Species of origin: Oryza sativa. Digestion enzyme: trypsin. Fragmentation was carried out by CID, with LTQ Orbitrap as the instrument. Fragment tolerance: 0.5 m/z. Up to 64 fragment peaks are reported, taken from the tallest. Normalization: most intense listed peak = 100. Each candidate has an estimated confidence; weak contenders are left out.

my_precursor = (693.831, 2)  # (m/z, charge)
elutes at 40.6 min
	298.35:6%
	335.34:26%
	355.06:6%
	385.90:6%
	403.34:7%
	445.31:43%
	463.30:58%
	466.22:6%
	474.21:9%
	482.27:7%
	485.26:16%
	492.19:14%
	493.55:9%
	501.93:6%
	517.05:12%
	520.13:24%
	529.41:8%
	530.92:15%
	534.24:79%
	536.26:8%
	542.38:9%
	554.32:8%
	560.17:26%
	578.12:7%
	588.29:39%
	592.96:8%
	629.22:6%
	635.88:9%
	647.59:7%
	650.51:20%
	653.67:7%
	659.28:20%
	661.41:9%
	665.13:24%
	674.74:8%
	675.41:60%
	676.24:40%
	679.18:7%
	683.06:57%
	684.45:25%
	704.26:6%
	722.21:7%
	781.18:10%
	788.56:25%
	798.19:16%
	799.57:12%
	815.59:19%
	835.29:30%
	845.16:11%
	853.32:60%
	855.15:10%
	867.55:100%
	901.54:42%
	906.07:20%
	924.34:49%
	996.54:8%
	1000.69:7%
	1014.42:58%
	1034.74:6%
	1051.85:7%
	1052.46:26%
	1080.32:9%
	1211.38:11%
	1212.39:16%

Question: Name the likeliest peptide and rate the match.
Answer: GSEVFYGLAQC(+57.02)R (prob. 90%)

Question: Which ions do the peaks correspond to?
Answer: y2 335.34 | b4-H2O 355.06 | y3 463.30 | a5 492.19 | b5 520.13 | y4 534.24 | y5-H2O 629.22 | b6-H2O or y11^2 665.13 | b6 683.06 | y6 704.26 | b7-H2O 722.21 | b8-H2O 835.29 | b8 853.32 | y7 867.55 | b9 924.34 | y8 1014.42 | b10 1052.46 | b11 1212.39

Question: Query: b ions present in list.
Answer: b5, b6, b8, b9, b10 and b11.